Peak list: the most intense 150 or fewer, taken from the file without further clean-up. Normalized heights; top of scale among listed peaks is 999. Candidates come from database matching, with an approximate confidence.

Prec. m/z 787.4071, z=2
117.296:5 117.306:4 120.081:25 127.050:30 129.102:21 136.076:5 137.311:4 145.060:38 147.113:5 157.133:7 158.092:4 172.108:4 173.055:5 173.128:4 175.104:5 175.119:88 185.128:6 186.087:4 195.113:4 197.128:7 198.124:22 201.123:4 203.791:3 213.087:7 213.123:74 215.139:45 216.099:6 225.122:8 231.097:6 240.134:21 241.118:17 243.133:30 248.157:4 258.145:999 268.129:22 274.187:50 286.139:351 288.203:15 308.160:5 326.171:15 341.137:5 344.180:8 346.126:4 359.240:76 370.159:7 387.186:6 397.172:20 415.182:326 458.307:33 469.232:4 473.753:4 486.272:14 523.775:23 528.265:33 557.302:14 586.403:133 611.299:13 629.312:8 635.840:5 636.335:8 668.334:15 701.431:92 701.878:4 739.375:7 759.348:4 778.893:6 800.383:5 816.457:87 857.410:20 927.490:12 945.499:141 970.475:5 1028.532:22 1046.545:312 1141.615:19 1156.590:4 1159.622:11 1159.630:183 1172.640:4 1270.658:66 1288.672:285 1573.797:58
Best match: [Carbamidomethyl]-DIELTEDDKVALR - 55% or D[Carbamidomethyl]IELTEDDKVALR - 10%
Same sequence; the site is what is uncertain.
Observed mass: 1572.800 Da
Identified fragments for the leading candidate: a1 = 145.060, internal AL-28 = 157.133, y1-17 = 158.092, b1 = 173.055, y1 = 175.119, internal AL = 185.128, internal LT-18 = 197.128, internal TE-18 = 213.087, internal LT = 215.139, internal IE-18 = 225.122, internal TE = 231.097, internal IE = 243.133, a2 = 258.145, b2-18 = 268.129, b2 = 286.139, y2 = 288.203, internal ELT-18 = 326.171, internal ELT = 344.180, internal TED = 346.126, y3 = 359.240, a3 = 387.186, b3-18 = 397.172, b3 = 415.182, y4 = 458.307, y9(2+) = 523.775, b4 = 528.265, y5 = 586.403, b5-18 = 611.299, b5 = 629.312, y11-18(2+) = 635.840, y6 = 701.431, precursor-17(2+) = 778.893, y7 = 816.457, y8-18 = 927.490, y8 = 945.499, y9-18 = 1028.532, y9 = 1046.545, y10-18 = 1141.615, y10 = 1159.630, y11-18 = 1270.658, y11 = 1288.672, precursor = 1573.797

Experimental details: This sample is of Verticillium dahliae JR2 origin. Experimental condition: strain: JR2; material: mycelium; medium: potato dextrose medium; time: 5 days growth; extract: GFP-Trap pull-down eluate. The peptides result from digestion with trypsin. Instrument of acquisition: Q Exactive HF. The peak lists were processed by MaxQuant, which moves fragments of known charge to their 1+ m/z.